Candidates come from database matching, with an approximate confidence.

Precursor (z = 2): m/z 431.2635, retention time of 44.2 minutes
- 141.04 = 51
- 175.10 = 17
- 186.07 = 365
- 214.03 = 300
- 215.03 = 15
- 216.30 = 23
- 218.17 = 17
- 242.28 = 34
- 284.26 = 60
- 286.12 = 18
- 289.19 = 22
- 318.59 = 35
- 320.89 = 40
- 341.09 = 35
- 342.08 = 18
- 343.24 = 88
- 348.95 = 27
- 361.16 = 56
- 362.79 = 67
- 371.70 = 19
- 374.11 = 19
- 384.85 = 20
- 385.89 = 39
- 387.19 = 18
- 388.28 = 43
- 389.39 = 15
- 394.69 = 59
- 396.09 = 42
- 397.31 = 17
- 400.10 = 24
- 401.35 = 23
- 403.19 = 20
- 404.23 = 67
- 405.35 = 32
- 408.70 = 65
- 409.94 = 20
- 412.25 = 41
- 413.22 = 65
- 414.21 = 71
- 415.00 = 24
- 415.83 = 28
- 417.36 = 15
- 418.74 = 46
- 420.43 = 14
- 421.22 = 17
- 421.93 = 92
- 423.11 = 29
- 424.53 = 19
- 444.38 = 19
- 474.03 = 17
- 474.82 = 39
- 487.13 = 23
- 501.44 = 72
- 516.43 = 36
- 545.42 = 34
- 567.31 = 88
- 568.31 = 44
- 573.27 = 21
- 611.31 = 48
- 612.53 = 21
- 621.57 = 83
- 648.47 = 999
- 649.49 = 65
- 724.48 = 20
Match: [+57.0215]-GVFIVAAK
Probability correct: 0.70
Precursor neutral mass: 860.512 Da
Interpreted peaks: 186.07 [a2] | 214.03 [b2] | 218.17 [y2] | 289.19 [y3] | 343.24 [b3-18] | 361.16 [b3] | 388.28 [y4] | 389.39 [y4 iso1] | 501.44 [y5] | 573.27 [b5] | 648.47 [y6] | 649.49 [y6 iso1]

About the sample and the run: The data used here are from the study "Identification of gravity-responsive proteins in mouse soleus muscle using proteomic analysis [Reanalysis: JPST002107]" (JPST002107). The sample was taken from Mus musculus. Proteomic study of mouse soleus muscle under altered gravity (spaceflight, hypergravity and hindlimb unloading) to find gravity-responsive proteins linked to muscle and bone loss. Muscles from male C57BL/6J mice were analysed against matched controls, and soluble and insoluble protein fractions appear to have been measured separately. The proteins underwent trypsin digestion. Instrument: LTQ Orbitrap Elite; fragmentation: CID. Expect fragment mass errors of up to 0.5 m/z.